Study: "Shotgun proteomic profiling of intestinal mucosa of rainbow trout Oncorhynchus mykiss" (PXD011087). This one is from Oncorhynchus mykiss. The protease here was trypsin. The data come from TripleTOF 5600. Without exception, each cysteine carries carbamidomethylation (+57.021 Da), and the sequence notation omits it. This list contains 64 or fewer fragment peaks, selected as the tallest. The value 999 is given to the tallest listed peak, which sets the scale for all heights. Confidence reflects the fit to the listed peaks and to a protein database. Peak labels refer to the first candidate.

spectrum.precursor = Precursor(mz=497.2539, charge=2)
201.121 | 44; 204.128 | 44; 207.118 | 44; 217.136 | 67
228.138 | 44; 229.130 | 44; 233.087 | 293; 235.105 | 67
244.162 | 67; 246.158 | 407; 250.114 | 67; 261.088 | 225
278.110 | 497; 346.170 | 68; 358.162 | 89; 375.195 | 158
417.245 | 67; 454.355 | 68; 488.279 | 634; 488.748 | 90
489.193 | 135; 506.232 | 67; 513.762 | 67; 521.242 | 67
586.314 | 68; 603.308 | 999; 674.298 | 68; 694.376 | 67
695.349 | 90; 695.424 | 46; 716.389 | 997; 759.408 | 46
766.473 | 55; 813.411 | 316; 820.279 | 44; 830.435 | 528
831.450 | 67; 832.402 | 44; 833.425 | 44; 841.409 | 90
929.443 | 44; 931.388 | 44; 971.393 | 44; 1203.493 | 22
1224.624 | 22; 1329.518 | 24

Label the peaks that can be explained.
y5 (603.308), y6 (716.389), y4 (488.279), y7 (830.435), b2 (278.110), y2 (246.158), y7-NH3 (813.411), b2-NH3 (261.088), y3 (375.195), b4-NH3 (489.193), prec-NH3++ (488.748), internal DLE (358.162), a2 (250.114), b4 (506.232), y2-NH3 (229.130)

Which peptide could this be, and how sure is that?
#1 YNLDLEAR (confidence 99%)

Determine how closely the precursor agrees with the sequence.
Theoretical m/z 497.2536; mass error +0.5 ppm.

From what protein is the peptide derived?
Transgelin (A0A8K9XFP6), residues 22 to 29; it is shared, with other genes numbering 1.

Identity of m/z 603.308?
The ion observed at m/z 603.308 is y5. It represents the last 5 residues (DLEAR), charge 1+.

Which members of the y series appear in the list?
y2, y3, y4, y5, y6 and y7.